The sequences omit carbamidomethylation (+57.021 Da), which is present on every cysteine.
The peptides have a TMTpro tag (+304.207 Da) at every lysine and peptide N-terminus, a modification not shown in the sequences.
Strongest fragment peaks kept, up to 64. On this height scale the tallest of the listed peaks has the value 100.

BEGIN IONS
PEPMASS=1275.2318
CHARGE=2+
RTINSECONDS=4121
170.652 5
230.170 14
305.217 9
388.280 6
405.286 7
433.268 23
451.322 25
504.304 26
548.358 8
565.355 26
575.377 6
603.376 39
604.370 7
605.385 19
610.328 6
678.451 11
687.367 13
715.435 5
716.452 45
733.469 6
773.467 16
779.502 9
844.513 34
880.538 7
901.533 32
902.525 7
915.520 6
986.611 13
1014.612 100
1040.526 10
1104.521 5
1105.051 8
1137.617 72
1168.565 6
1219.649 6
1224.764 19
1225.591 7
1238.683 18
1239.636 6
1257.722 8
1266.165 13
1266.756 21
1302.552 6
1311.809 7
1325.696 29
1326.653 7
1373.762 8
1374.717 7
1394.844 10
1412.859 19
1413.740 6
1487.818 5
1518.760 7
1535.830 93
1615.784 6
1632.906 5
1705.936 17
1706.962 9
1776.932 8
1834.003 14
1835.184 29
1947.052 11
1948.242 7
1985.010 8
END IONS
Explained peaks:
451.322 → y1
565.355 → y2
678.451 → y3
779.502 → y4
880.538 → y5
1137.617 → y7
1238.683 → y8
1325.696 → y9
1535.830 → y11
1705.936 → y13
1834.003 → y15
1947.052 → y16
433.268 → b1
504.304 → b2
603.376 → b3
716.452 → b4
773.467 → b5
844.513 → b6
901.533 → b7
1014.612 → b8
1224.764 → b10
1311.809 → b11
1412.859 → b12
1394.844 → b12-H2O
405.286 → a1
575.377 → a3
Best hit: QAVLGAGLPISTPCTTINK (prob. 99%)
Chemical formula: C100[13C]14H195N25[15N]4O33S
Calculated monoisotopic mass: 2548.4544 Da
Explained intensity: 68%
Bond coverage: 16 of 18
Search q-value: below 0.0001

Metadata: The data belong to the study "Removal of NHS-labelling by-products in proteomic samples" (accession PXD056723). Organisms in this study: Homo sapiens and Bos taurus. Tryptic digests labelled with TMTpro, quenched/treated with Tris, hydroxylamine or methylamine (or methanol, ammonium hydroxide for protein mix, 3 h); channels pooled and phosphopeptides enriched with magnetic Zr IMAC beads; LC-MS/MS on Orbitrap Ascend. Recorded for this sample: strain: Expi293; material: cell line tryptic peptides; treatment: Tris quench. Digestion: trypsin. Mass spectrometer Orbitrap Ascend, fragmentation HCD.